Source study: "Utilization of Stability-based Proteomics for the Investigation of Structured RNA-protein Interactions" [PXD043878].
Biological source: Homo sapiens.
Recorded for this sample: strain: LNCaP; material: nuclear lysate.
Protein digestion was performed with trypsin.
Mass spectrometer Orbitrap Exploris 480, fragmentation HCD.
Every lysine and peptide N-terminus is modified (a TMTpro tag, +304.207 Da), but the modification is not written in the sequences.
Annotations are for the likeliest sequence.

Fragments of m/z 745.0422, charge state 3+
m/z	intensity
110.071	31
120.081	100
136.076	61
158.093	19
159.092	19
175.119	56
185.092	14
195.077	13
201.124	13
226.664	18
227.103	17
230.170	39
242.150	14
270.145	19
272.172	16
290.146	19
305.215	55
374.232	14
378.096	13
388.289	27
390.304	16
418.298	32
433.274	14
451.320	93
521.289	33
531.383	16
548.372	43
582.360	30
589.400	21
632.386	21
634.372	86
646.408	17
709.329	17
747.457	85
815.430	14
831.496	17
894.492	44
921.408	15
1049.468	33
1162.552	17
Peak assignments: 175.119 -> y1, 709.329 -> y6, 521.289 -> b2, 634.372 -> b3, 747.457 -> b4, 894.492 -> b5, 158.093 -> y1-NH3, 921.408 -> y8-CH4SO, 1049.468 -> y9-CH4SO, 1162.552 -> y10-CH4SO, 305.215 -> cleaved tag
Possible sequences:
1. SELLM[+15.9949]IIQM[+15.9949]ETQSSMR (prob. 0.90)
Precursor mass error: -3.4 ppm
Matched intensity: 37%
Bond coverage: 6 of 15
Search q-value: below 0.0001
From protein: Importin-5 (IPO5, O00410)
Taxon: Homo sapiens
Order not fixed by the main ion series: S1-E2, I6-E10, T11-M15